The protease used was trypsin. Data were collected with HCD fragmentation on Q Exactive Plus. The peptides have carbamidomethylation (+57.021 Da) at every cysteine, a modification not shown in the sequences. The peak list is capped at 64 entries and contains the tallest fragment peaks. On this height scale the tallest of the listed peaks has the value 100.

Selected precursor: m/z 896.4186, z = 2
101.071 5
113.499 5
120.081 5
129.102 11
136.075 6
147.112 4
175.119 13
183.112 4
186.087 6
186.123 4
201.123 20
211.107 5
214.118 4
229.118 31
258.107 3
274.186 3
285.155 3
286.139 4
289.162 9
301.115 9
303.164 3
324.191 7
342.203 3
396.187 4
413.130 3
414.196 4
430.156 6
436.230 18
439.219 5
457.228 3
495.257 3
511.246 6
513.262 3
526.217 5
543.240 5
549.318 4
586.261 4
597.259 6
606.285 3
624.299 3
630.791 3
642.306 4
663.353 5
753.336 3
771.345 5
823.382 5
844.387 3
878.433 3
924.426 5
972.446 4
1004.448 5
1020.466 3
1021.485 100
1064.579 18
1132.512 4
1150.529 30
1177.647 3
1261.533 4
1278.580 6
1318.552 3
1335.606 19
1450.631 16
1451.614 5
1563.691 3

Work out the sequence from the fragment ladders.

The precursor m/z of 896.4186 at charge 2+ translates to a neutral mass of 1790.823 Da.

y series (read from the C-terminus; start 19.018, water plus a proton):
y1 175.119: +156.101 = R
y2 289.162: +114.043 = N
y3 436.230: +147.068 = F
y4 549.318: +113.088 = L/I
y5 663.353: +114.035 = N
y6 823.382: +160.029 = C(+57.02)
y7 924.426: +101.044 = T
y8 1021.485: +97.059 = P
y9 1150.529: +129.044 = E
y10 1278.580: +128.051 = Q
y11 1335.606: +57.026 = G
y12 1450.631: +115.025 = D
Taking the last y ion from MH+ leaves 341.20 = a stretch that the mass alone does not identify

b fragments, read from the N-terminus, starting with one proton (1.007):
b2 229.118: +228.111 = perhaps D + L/I, or E + V, or M + P (order unknown)
b3 342.203: +113.085 = L/I
b4 457.228: +115.025 = D
b6 642.306: +185.078 = perhaps A + N, or G + Q (order unknown)
b7 771.345: +129.039 = E

Result: [228.111 Da]LDGQEPTCNLFNR, incomplete where a mass is shown. Mass does not tell L from I, so L stands for either.

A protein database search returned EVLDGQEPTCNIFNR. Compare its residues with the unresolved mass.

228.111: EV, 228.111 by calculation
Total: 1790.826 Da calculated, 1790.823 Da from the precursor.

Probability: 0.99
Peak labels: {"101.071": "imm(Q)", "120.081": "imm(F)", "175.119": "y1", "186.087": "GQ internal", "201.123": "a2", "211.107": "b2-18", "229.118": "b2", "258.107": "QE internal", "286.139": "LDG internal", "289.162": "y2", "301.115": "DGQ internal", "324.191": "b3-18", "342.203": "b3", "414.196": "LDGQ internal", "430.156": "DGQE internal", "436.230": "y3", "439.219": "b4-18", "457.228": "b4", "511.246": "y8(2+)", "549.318": "y4", "586.261": "PTCNI internal", "624.299": "b6-18", "630.791": "y10-18(2+)", "642.306": "b6", "663.353": "y5", "753.336": "b7-18", "771.345": "b7", "823.382": "y6", "924.426": "y7", "1004.448": "y8-17", "1021.485": "y8", "1132.512": "y9-18", "1150.529": "y9", "1278.580": "y10", "1335.606": "y11", "1450.631": "y12"}